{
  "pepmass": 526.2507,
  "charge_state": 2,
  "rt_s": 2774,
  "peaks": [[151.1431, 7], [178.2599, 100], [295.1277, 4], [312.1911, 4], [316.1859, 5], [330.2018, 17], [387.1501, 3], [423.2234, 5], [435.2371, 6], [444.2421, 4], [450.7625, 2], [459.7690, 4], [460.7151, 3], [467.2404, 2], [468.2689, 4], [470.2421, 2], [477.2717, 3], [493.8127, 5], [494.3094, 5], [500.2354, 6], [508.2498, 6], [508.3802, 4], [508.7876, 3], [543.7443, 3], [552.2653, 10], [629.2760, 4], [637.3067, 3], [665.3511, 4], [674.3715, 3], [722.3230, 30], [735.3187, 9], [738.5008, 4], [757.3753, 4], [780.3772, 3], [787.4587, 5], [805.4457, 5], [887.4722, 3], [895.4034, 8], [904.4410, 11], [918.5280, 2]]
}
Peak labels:
ion	m/z
y2	295.13
y3	423.22
y4	552.27
y5	665.35
y6	780.38
y7	895.40
b4	387.15
b5	500.24
b6	629.28
b7	757.38
b8	904.44
Top candidate: GVDDIEKFE
Reliability: very high
Modifications: none
Molecular formula: C46H70N10O18
Error: -0.1 ppm
Protein's organism: Homo sapiens
Neutral mass: 1050.487 Da
Stretches of unproven order: G1-V2

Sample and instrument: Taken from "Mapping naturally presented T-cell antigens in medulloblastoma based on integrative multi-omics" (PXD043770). Sample organism: Homo sapiens. Sample conditions: material: brain tumor tissue; clinical group: medulloblastoma; extract: HLA class I immunoprecipitation (W6/32). Keep in mind that nobody digested this sample with a protease before measuring it. Fragmentation: CID; instrument: Orbitrap Fusion Lumos.